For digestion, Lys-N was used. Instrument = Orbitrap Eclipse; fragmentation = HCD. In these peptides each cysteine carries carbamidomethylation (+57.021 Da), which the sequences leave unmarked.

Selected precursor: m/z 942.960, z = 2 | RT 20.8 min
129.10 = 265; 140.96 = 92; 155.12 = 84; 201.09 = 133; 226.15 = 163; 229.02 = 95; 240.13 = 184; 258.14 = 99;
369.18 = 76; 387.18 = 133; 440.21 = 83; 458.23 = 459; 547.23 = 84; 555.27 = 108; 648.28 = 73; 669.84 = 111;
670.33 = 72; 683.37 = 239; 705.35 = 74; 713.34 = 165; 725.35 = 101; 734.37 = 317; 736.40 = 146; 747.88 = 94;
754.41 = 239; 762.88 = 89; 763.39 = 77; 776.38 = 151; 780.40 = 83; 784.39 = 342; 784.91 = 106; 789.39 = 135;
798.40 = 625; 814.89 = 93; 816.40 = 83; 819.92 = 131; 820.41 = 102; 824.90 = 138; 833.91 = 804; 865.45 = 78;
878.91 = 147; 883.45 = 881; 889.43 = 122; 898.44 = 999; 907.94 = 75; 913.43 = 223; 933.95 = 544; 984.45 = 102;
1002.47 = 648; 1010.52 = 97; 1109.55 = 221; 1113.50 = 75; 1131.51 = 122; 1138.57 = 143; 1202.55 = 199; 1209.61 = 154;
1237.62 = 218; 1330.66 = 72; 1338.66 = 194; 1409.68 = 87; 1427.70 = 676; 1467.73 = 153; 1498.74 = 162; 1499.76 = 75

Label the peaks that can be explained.
547.23 → y6
648.28 → y7 +T
776.38 → y8 +K
1002.47 → y10 +PE
1131.51 → y11 +E
1202.55 → y12 +A
1330.66 → y13 +K
1427.70 → y14 +P
1498.74 → y15 +A
878.91 → y17 2+ +EE
258.14 → b2 +KE
387.18 → b3 +E
458.23 → b4 +A
555.27 → b5 +P
683.37 → b6 +K
754.41 → b7 +A
883.45 → b8 +E
1109.55 → b10 +PE
1237.62 → b11 +K
669.84 → b12 2+ +T
1467.73 → b13 +E
734.37 → b13 2+
762.88 → b14 2+ +G
798.40 → b15 2+ +A
833.91 → b16 2+ +A
898.44 → b17 2+ +E
201.09 → y2-H2O
984.45 → y10-H2O
1113.50 → y11-H2O
1409.68 → y14-H2O
705.35 → y14-H2O 2+
240.13 → b2-H2O
369.18 → b3-H2O
440.21 → b4-H2O
736.40 → b7-H2O
865.45 → b8-H2O
725.35 → b13-H2O 2+
789.39 → b15-H2O 2+
824.90 → b16-H2O 2+
889.43 → b17-H2O 2+
933.95 → precursor-H2O 2+
226.15 → PK internal

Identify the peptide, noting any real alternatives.
KEEAPKAEPEKTEGAAEA - confident, 99%

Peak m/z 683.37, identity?
Assignment for m/z 683.37: b6, i.e. the first 6 residues (KEEAPK), charge 1+.

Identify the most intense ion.
The annotation at m/z 898.44 is b17 2+, which stands for the first 17 residues (KEEAPKAEPEKTEGAAE), charge 2+.